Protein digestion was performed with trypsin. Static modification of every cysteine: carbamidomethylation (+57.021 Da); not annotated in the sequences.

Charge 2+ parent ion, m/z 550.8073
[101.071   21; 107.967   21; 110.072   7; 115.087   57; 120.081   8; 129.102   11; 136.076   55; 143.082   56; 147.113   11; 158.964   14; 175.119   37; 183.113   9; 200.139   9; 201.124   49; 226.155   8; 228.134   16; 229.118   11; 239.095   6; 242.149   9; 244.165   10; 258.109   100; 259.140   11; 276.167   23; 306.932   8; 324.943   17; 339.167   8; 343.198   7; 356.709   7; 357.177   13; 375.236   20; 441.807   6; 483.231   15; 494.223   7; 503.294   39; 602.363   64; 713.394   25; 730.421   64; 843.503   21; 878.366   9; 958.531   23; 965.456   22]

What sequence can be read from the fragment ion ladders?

Converting the precursor at m/z 550.8073 (2+) to neutral mass gives 1099.600 Da.

The y series is read from the C-terminus and starts from water plus a proton (19.018):
y1 175.119: +156.101 = R
y2 276.167: +101.048 = T
y3 375.236: +99.069 = V
y4 503.294: +128.058 = Q
y5 602.363: +99.069 = V
y6 730.421: +128.058 = Q
y7 843.503: +113.082 = L/I
y8 958.531: +115.028 = D
MH+ - last y ion: 142.08 = tentatively A + A

b series, reading in from the N-terminus, initial value a proton (1.007):
b2 143.082: +142.075 = tentatively A + A
b3 258.109: +115.027 = D

Sequence with mass gaps: {142.075}DLQVQVTR. L = Leu or Ile.

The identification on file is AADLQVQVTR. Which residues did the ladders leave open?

AA weighs 142.074, for the gap of 142.075.
Calculated mass 1099.599 Da; observed 1099.600 Da.

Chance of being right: 0.99
What each peak is: 258.109 b(3) | 602.363 y(5) | 730.421 y(6) | 115.087 a(2) | 143.082 b(2) | 201.124 int VT | 503.294 y(4) | 175.119 y(1) | 713.394 y(6)-NH3 | 958.531 y(8) | 276.167 y(2) | 843.503 y(7) | 101.071 imm(Q) | 375.236 y(3) | 228.134 int QV | 357.177 int DLQ | 229.118 int DL | 259.140 y(2)-NH3 | 183.113 int VT-H2O | 242.149 int LQ | 200.139 int QV-CO | 356.709 y(6)-H2O²⁺